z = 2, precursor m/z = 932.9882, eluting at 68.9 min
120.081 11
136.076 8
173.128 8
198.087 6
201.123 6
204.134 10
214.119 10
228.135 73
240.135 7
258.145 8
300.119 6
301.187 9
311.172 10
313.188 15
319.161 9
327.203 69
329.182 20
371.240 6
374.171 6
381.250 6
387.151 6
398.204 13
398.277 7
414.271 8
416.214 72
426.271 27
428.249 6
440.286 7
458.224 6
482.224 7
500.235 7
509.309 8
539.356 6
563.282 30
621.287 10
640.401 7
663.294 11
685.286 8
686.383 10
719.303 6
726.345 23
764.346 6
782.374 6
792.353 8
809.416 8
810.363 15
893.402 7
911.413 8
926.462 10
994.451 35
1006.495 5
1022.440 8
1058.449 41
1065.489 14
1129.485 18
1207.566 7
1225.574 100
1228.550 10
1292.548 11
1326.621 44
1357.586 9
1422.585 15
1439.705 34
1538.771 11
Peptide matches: {"INVVLTPSDSIYFPN[Deamidated]GK": "98%"}
Modified residues: deamidation on N15 | Precursor mass error: +0.0 ppm | Cleavages seen: 11 of 16 | Observed mass: 1863.962 Da
Interpreted peaks: 204.134 y2, 319.161 y3, 416.214 y4, 563.282 y5, 726.345 y6, 926.462 y8, 1225.574 y11, 1326.621 y12, 1439.705 y13, 1538.771 y14, 228.135 b2, 327.203 b3, 426.271 b4, 539.356 b5, 640.401 b6, 398.204 y4-H2O, 1207.566 y11-H2O, 398.277 a4, 173.128 int. SI-CO, 201.123 int. SI, 214.119 int. NV, 300.119 int. PSD, 313.188 int. NVV, 387.151 int. PSDS, 500.235 int. PSDSI, 663.294 int. PSDSIY, 120.081 immonium F, 136.076 immonium Y

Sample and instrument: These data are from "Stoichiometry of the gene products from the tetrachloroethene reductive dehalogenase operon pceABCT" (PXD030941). Cell-free extracts and soluble and membrane fractions from cultures grown on H2 with tetrachloroethene were analysed by discovery shotgun proteomics. These runs guided peptide selection for a targeted, heavy-peptide quantification. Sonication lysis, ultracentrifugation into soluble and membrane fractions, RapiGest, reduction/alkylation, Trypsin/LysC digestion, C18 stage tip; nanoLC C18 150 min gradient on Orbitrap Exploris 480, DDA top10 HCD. The enzyme used for digestion was trypsin. Spectra were acquired on Orbitrap Exploris 480.